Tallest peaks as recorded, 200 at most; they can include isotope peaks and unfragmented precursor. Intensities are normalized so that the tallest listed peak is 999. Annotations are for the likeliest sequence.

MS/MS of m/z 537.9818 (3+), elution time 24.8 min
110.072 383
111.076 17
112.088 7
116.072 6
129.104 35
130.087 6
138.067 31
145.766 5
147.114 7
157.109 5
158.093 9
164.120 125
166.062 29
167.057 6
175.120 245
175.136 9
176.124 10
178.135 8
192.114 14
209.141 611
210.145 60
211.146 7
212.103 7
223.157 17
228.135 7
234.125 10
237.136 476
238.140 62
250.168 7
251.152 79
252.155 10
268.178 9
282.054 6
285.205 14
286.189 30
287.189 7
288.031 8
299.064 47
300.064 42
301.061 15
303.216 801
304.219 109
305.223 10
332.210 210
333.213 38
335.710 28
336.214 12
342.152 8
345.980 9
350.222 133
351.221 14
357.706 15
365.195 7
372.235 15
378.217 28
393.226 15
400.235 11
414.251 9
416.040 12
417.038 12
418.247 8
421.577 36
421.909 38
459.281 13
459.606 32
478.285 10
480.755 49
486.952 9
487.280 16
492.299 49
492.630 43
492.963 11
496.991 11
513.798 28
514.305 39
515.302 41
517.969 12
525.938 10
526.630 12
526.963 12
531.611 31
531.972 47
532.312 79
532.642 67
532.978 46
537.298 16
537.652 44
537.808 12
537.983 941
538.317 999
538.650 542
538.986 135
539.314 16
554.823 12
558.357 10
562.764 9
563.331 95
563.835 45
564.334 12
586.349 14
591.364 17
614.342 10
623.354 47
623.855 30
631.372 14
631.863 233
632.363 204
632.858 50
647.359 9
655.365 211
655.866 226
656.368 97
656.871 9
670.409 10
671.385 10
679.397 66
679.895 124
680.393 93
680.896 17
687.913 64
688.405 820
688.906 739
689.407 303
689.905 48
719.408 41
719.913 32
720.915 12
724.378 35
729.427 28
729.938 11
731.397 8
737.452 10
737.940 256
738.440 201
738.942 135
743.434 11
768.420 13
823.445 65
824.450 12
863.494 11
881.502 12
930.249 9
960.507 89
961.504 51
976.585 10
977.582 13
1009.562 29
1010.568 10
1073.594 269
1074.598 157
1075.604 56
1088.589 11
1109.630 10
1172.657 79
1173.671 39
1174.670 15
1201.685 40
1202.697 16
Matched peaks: 175.120 is y1 +R | 303.216 is y2 +K | 418.247 is y3 +N(+0.98) | 515.302 is y4 +P | 393.226 is y6 2+ +NR | 513.798 is y8 2+ +QL | 563.331 is y9 2+ +V | 631.863 is y10 2+ +H | 421.577 is y10 3+ | 688.405 is y11 2+ +L | 737.940 is y12 2+ +V | 492.299 is y12 3+ | 237.136 is b2 +HV | 350.222 is b3 +L | 487.280 is b4 +H | 586.349 is b5 +V | 357.706 is b6 2+ +Q | 414.251 is b7 2+ +L | 655.365 is b11 2+ | 719.408 is b12 2+ +K | 157.109 is y1-H2O | 158.093 is y1-NH3 | 285.205 is y2-H2O | 286.189 is y2-NH3 | 400.235 is y3-H2O | 768.420 is y6-NH3 | 881.502 is y7-NH3 | 1009.562 is y8-NH3 | 554.823 is y9-NH3 2+ | 623.354 is y10-NH3 2+ | 679.895 is y11-NH3 2+ | 729.427 is y12-NH3 2+ | 332.210 is b3-H2O | 209.141 is a2 | 558.357 is a5 | 537.983 is prec 3+ | 223.157 is internal-LH-CO | 228.135 is internal-VQ | 251.152 is internal-LH | 365.195 is internal-HVQ | 478.285 is internal-LHVQ | 110.072 is immonium H | 112.088 is immonium R-NH3 | 111.076 is immonium H isotope | 176.124 is y1 isotope | 210.145 is a2 isotope | 211.146 is a2 2nd isotope | 238.140 is b2 isotope | 252.155 is internal-LH isotope | 287.189 is y2-NH3 isotope | 304.219 is y2 isotope | 305.223 is y2 2nd isotope | 333.213 is b3-H2O isotope | 351.221 is b3 isotope | 421.909 is y10 3+ isotope | 492.630 is y12 3+ isotope | 492.963 is y12 3+ 2nd isotope | 538.317 is prec 3+ isotope | 538.650 is prec 3+ 2nd isotope | 538.986 is prec 3+ 3rd isotope | 563.835 is y9 2+ isotope | 564.334 is y9 2+ 2nd isotope | 623.855 is y10-NH3 2+ isotope | 632.363 is y10 2+ isotope | 655.866 is b11 2+ isotope | 656.368 is b11 2+ 2nd isotope | 656.871 is b11 2+ 3rd isotope | 680.393 is y11-NH3 2+ isotope | 680.896 is y11-NH3 2+ 2nd isotope | 688.906 is y11 2+ isotope | 689.407 is y11 2+ 2nd isotope | 689.905 is y11 2+ 3rd isotope | 719.913 is b12 2+ isotope | 738.440 is y12 2+ isotope | 738.942 is y12 2+ 2nd isotope | 1010.568 is y8-NH3 isotope
Assignment: HVLHVQLNRPN(+0.98)KR
Conf.: fairly confident
Precursor error: +7.3 ppm; Protein match: Delta(3,5)-Delta(2,4)-dienoyl-CoA isomerase, mitochondrial (ECH1, Q13011); Protein positions: 66-78; Protein's organism: Homo sapiens; Measured neutral mass: 1610.924 Da; Order not fixed by the main ion series: N8-R9

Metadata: The sample analysed here came from Homo sapiens. Enzyme: trypsin. Frag. method: HCD.